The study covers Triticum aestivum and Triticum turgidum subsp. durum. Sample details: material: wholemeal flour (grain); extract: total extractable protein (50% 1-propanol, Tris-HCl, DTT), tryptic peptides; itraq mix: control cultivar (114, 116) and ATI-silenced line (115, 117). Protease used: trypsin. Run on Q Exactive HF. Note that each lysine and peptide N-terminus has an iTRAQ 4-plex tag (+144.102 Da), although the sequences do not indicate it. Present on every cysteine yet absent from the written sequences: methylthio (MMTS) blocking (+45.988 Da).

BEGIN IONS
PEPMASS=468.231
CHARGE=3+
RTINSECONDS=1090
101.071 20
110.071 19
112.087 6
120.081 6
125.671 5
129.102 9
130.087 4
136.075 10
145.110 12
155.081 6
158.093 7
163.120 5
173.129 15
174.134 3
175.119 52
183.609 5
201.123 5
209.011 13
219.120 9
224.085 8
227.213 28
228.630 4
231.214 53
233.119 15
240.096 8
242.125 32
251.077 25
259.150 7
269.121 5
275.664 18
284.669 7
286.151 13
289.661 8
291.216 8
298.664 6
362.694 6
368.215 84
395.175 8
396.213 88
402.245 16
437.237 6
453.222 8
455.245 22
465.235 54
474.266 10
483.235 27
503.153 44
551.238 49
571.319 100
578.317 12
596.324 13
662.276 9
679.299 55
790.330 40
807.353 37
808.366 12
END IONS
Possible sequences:
1. GGHSLQQCVQR: 0.99
PTMs: only the fixed ones
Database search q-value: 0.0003
Peak assignments:
- immonium Q, 101.071
- immonium H, 110.071
- immonium R-17, 112.087
- intact tag, 145.110
- y1-17, 158.093
- internal-SL-28, 173.129
- a1, 174.134
- y1, 175.119
- internal-SL, 201.123
- b4-18(2+), 233.119
- b4(2+), 242.125
- b2, 259.150
- y2-17, 286.151
- b5-18(2+), 289.661
- b5(2+), 298.664
- b6(2+), 362.694
- a3, 368.215
- b3, 396.213
- y3, 402.245
- a4, 455.245
- b4-18, 465.235
- b4, 483.235
- y4, 551.238
- b5-18, 578.317
- b5, 596.324
- y5-17, 662.276
- y5, 679.299
- y6-17, 790.330
- y6, 807.353